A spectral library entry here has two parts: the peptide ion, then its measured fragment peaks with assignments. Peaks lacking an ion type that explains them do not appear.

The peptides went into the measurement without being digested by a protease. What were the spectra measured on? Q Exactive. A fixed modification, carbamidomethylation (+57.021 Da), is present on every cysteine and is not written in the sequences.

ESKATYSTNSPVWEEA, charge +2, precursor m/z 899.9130
159.092=100.00 (W immonium)
169.134=22.79 (int. PV-CO)
197.129=19.42 (int. PV)
201.087=72.95 (y_2-H2O+)
219.097=6.98 (y_2+)
231.098=5.93 (int. EE-CO)
241.082=43.90 (int. EE-H2O)
259.093=23.62 (int. EE)
288.134=18.27 (int. WE-CO)
316.130=78.91 (int. WE)
327.167=8.11 (b_3-H2O+)
330.129=20.41 (y_3-H2O+)
348.140=7.87 (y_3+)
383.208=21.11 (int. PVW)
398.204=24.69 (b_4-H2O+)
416.214=17.65 (b_4+)
445.173=31.32 (int. WEE)
499.251=15.93 (b_5-H2O+)
512.250=22.31 (int. PVWE)
516.209=13.67 (y_4-H2O+)
517.263=7.65 (b_5+)
526.238=7.35 (b_10-H2O++)
534.220=20.80 (y_4+)
641.293=15.09 (int. PVWEE)
662.315=19.03 (b_6-H2O+)
680.327=21.55 (b_6+)
730.343=36.43 (y_6+)
749.346=13.92 (b_7-H2O+)
790.862=5.53 (b_14++)
850.395=5.67 (b_8-H2O+)
982.449=6.65 (b_9+)
1051.469=25.32 (b_10-H2O+)
1069.489=23.25 (b_10+)
1247.595=32.91 (b_12-H2O+)
1265.606=64.84 (b_12+)
1451.690=10.30 (b_13+)
1580.733=6.34 (b_14+)
Probability correct: 99%

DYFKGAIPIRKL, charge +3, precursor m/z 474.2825
183.150=3.99 (int. IP-CO)
211.144=1.33 (int. IP)
251.103=28.86 (a_2+)
257.161=3.00 (int. KGA)
260.197=1.88 (y_2+)
276.171=5.50 (int. FK)
279.098=10.19 (b_2+)
305.208=1.34 (y_5-NH3++)
313.721=29.10 (y_5++)
367.246=6.07 (int. PIR)
370.245=5.04 (int. KGAI)
398.287=2.03 (y_3-H2O+)
404.230=5.25 (int. FKGA)
416.298=7.96 (y_3+)
426.167=3.00 (b_3+)
495.341=6.12 (int. PIRK)
498.340=3.76 (y_9++)
512.356=1.47 (y_4-NH3+)
529.383=17.97 (y_4+)
554.263=1.19 (b_4+)
571.875=3.95 (y_10++)
593.272=3.71 (b_5-H2O+)
609.408=4.03 (y_5-NH3+)
611.283=5.20 (b_5+)
626.436=100.00 (y_5+)
654.326=7.07 (a_6+)
664.310=1.77 (b_6-H2O+)
682.320=33.11 (b_6+)
739.522=2.76 (y_6+)
767.406=1.68 (a_7+)
795.405=3.83 (b_7+)
810.557=1.64 (y_7+)
867.578=10.74 (y_8+)
Probability correct: 99%

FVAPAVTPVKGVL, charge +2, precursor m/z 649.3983
219.149=100.00 (a_2+)
240.134=27.85 (int. APA)
247.144=93.10 (b_2+)
268.166=78.79 (int. VAP)
298.176=10.94 (int. VTP)
318.181=19.96 (b_3+)
325.224=39.21 (int. PVK)
339.203=15.86 (int. VAPA)
369.213=21.38 (int. PAVT)
382.244=9.09 (int. PVKG)
416.287=43.10 (y_4+)
426.271=16.01 (int. TPVK)
481.314=24.21 (int. PVKGV)
490.811=29.14 (y_10++)
565.335=8.22 (int. PAVTPV)
612.409=86.43 (y_6+)
713.457=67.73 (y_7+)
812.527=27.64 (y_8+)
883.561=29.25 (y_9+)
980.614=63.23 (y_10+)
1049.611=76.16 (b_11-H2O+)
1051.653=29.14 (y_11+)
1148.679=9.40 (b_12-H2O+)
Probability correct: 99%

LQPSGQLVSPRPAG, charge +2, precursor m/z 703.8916
157.097=4.29 (int. PS-CO)
185.093=5.51 (int. PS)
214.155=1.80 (a_2+)
224.103=1.66 (int. PSG-H2O)
225.123=10.51 (b_2-NH3+)
242.113=2.14 (int. PSG)
242.150=16.87 (b_2+)
244.129=2.56 (y_3+)
273.120=2.60 (int. SGQ)
370.173=11.55 (int. QPSG)
455.263=2.96 (a_5+)
465.246=1.95 (b_5-H2O+)
483.256=6.90 (b_5+)
497.283=10.73 (y_5+)
574.808=1.93 (y_12-NH3++)
582.326=4.68 (b_11++)
583.321=25.90 (y_12++)
638.344=3.75 (y_13-H2O++)
683.385=23.56 (y_7+)
796.469=18.07 (y_8+)
907.498=1.90 (y_9-NH3+)
924.533=3.23 (y_9+)
964.524=1.95 (y_10-NH3+)
981.548=16.05 (y_10+)
1051.559=2.25 (y_11-NH3+)
1068.582=16.66 (y_11+)
1147.620=2.85 (y_12-H2O+)
1165.635=100.00 (y_12+)
1276.663=1.92 (y_13-NH3+)
Probability correct: 99%